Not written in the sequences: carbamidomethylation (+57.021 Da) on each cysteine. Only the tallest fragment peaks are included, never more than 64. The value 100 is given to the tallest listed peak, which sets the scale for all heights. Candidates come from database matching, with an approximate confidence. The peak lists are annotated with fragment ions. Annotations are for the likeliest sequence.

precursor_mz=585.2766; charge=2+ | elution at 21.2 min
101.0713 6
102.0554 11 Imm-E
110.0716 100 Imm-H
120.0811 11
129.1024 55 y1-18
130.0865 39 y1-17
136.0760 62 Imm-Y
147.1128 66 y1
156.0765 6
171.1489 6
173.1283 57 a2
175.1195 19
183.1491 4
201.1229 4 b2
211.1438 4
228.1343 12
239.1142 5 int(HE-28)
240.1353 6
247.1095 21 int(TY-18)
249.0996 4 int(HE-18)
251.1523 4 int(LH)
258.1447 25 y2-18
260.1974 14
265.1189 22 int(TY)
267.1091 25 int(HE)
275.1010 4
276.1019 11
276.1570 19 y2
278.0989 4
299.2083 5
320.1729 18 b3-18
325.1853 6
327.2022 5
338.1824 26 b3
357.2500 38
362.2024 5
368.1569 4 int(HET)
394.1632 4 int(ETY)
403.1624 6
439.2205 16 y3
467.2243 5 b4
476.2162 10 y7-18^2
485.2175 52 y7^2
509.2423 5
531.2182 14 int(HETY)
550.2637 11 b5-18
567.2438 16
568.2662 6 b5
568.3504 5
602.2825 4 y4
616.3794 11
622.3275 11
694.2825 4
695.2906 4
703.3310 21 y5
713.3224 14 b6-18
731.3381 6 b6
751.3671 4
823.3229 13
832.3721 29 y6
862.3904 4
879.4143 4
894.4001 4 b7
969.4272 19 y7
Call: SLHETYYEK - 99%
Modifications: none
Explained intensity: 76%
Observed mass: 1168.539 Da
Order taken from the database: S1-L2

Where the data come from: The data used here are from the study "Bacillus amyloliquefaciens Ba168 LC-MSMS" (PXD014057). Sample source (organism): Bacillus amyloliquefaciens. Sample details: strain: Ba168 (CGMCC 6462); material: culture supernatant proteins; medium: inorganic nitrogen medium (glucose, ammonium sulfate); time: 72 h; extract: ammonium sulfate precipitate, tryptic digest. The digesting enzyme was trypsin. What were the spectra measured on? Q Exactive.